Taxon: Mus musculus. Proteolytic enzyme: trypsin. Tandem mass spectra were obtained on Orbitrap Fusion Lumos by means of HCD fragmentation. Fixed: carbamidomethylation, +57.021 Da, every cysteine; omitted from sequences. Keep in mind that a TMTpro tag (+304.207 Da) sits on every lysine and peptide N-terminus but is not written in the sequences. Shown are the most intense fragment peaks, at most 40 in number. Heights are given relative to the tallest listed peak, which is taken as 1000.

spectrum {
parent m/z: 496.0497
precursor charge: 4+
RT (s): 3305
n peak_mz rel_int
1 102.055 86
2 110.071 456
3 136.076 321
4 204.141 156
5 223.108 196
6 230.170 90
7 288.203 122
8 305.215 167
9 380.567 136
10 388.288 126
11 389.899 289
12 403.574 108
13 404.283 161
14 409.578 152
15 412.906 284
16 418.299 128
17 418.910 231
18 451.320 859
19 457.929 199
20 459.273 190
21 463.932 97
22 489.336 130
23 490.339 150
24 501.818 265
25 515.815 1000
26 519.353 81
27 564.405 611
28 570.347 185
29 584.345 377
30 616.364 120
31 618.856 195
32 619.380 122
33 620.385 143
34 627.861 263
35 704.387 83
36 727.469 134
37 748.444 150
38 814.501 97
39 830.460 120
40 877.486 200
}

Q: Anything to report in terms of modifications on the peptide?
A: Nope.

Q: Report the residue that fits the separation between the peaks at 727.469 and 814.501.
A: The observed gap, 87.032, agrees with the residue mass of serine (S), 87.032.

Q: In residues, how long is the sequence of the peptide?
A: Residue count: 11.

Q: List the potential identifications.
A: IDREVLHSYLK
How sure: high

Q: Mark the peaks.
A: 515.815 (b6++), 451.320 (y1), 564.405 (y2), 110.071 (Imm-H), 584.345 (b7++), 136.076 (Imm-Y), 389.899 (b7+++), 627.861 (b8++), 418.910 (b8+++), 618.856 (b8-H2O++), 459.273 (b5++), 305.215 (cleaved tag), 727.469 (y3), 418.299 (b1), 814.501 (y4), 102.055 (Imm-E)